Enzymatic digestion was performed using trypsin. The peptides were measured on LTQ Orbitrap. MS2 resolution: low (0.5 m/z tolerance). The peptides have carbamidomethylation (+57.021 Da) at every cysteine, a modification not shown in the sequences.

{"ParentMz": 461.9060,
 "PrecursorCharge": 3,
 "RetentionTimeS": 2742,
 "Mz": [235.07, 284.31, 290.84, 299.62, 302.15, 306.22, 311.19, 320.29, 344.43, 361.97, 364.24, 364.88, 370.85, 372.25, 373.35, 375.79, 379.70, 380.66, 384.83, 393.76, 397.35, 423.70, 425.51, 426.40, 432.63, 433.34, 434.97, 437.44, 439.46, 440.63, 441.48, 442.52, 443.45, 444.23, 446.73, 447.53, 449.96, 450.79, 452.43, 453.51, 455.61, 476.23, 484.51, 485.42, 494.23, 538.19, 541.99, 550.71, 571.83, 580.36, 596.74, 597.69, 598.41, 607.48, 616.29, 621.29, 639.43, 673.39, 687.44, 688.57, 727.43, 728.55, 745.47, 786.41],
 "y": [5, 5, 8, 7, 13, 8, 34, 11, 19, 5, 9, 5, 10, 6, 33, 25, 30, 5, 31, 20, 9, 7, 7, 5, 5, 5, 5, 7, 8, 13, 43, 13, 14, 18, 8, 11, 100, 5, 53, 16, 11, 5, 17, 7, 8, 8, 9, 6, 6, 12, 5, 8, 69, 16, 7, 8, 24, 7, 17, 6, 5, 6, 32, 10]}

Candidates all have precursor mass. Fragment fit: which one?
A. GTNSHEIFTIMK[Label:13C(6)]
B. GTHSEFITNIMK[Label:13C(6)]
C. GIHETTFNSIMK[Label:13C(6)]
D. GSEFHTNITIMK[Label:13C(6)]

C
How many b and y ions does each candidate match? 8 for A, 7 for B, 19 for C and 7 for D.

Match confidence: almost certain, 99%
Fragment annotation:
- y2, 284.31
- b6-H2O++, 311.19
- b6++, 320.29
- y6++, 373.35
- b7-H2O++, 384.83
- b7++, 393.76
- y3, 397.35
- b4, 437.44
- y4, 484.51
- y4 iso1, 485.42
- b10-H2O++, 541.99
- y5-H2O, 580.36
- y5, 598.41
- y10++ or b11-H2O++, 607.48
- b6, 639.43
- y6, 745.47
- b7, 786.41